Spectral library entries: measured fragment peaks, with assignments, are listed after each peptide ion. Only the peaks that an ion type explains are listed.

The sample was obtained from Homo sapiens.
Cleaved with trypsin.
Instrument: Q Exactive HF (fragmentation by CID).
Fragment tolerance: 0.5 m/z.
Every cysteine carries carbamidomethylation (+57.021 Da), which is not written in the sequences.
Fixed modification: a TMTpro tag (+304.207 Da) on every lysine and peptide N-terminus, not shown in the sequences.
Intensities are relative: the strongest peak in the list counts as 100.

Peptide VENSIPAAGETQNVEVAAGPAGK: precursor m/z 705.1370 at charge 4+
mz=1071.7 ab=45 label=b19^2+
mz=1062.7 ab=8 label=b19-H2O^2+
mz=1007.7 ab=20 label=b17^2+
mz=986.2 ab=58 label=y18^2+
mz=972.1 ab=16 label=b16^2+
mz=937.2 ab=100 label=y17^2+
mz=922.6 ab=4 label=b15^2+
mz=866.5 ab=21 label=y15^2+
mz=848.5 ab=25 label=b5 isotope
mz=847.5 ab=99 label=b5
mz=838.0 ab=5 label=y14^2+
mz=804.5 ab=5 label=y6
mz=733.5 ab=22 label=y5
mz=716.4 ab=10 label=b4-H2O or y5-NH3
mz=687.4 ab=26 label=b11^2+
mz=677.4 ab=13 label=y4 isotope
mz=676.4 ab=48 label=y4
mz=579.4 ab=13 label=y3
mz=509.3 ab=9 label=y2 isotope
mz=508.4 ab=58 label=y2
mz=451.3 ab=21 label=y1
mz=424.4 ab=9 label=b5^2+
mz=367.2 ab=21 label=y5^2+
mz=338.8 ab=70 label=y4^2+
Reliability: 0.99

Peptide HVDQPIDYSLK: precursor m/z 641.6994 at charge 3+
mz=930.5 ab=6 label=y5 isotope
mz=929.5 ab=22 label=y5
mz=815.4 ab=9 label=y4 isotope
mz=814.5 ab=19 label=y4
mz=785.5 ab=7 label=b4 isotope
mz=784.4 ab=25 label=b4
mz=741.5 ab=9 label=y10^2+
mz=737.1 ab=13 label=b10^2+
mz=728.1 ab=77 label=b10-H2O^2+
mz=680.4 ab=32 label=b9^2+
mz=671.5 ab=50 label=b9-H2O^2+
mz=656.4 ab=12 label=b3
mz=652.4 ab=6 label=y3 isotope
mz=651.4 ab=30 label=y3
mz=635.9 ab=50 label=parent-H2O^3+
mz=570.4 ab=21 label=y7^2+
mz=565.3 ab=8 label=y2 isotope
mz=564.4 ab=36 label=y2
mz=555.4 ab=82 label=b7^2+
mz=497.9 ab=36 label=b6^2+
mz=452.2 ab=18 label=y1 isotope
mz=451.3 ab=100 label=y1
mz=441.2 ab=13 label=b5^2+
Reliability: 0.99

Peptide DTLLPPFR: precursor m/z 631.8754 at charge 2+
mz=1088.6 ab=11 label=b7
mz=845.3 ab=4 label=b5 isotope
mz=844.5 ab=17 label=b5
mz=843.5 ab=75 label=y7
mz=748.5 ab=14 label=b4 isotope
mz=747.4 ab=100 label=b4
mz=743.5 ab=3 label=y6 isotope
mz=742.4 ab=6 label=y6
mz=634.4 ab=5 label=b3
mz=623.0 ab=36 label=parent-H2O^2+
mz=606.3 ab=7 label=a3
mz=522.2 ab=3 label=b2 isotope
mz=521.2 ab=13 label=b2
mz=517.2 ab=8 label=y4 isotope
mz=516.3 ab=57 label=y4
mz=500.3 ab=3 label=y4-NH3 isotope
mz=499.3 ab=29 label=y4-NH3
mz=420.3 ab=57 label=b1
mz=419.2 ab=4 label=y3
mz=322.2 ab=3 label=y2
Reliability: 0.99

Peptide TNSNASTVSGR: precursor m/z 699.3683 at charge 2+
mz=1224.5 ab=6 label=b10 isotope
mz=1223.6 ab=19 label=b10
mz=1205.5 ab=4 label=b10-H2O
mz=1166.5 ab=8 label=b9
mz=1079.5 ab=17 label=b8
mz=1061.5 ab=7 label=b8-H2O
mz=993.5 ab=10 label=y10 isotope
mz=992.5 ab=28 label=y10
mz=980.4 ab=12 label=b7
mz=975.4 ab=6 label=y10-NH3
mz=878.5 ab=17 label=y9
mz=792.4 ab=14 label=b5
mz=791.3 ab=9 label=y8
mz=721.4 ab=14 label=b4
mz=690.5 ab=100 label=parent-H2O^2+
mz=677.3 ab=34 label=y7
mz=607.3 ab=8 label=b3
mz=606.4 ab=9 label=y6
mz=520.2 ab=11 label=b2
mz=519.3 ab=6 label=y5
mz=418.3 ab=6 label=y4
mz=406.3 ab=12 label=b1
mz=319.1 ab=6 label=y3
mz=302.1 ab=5 label=y3-NH3
Reliability: 0.99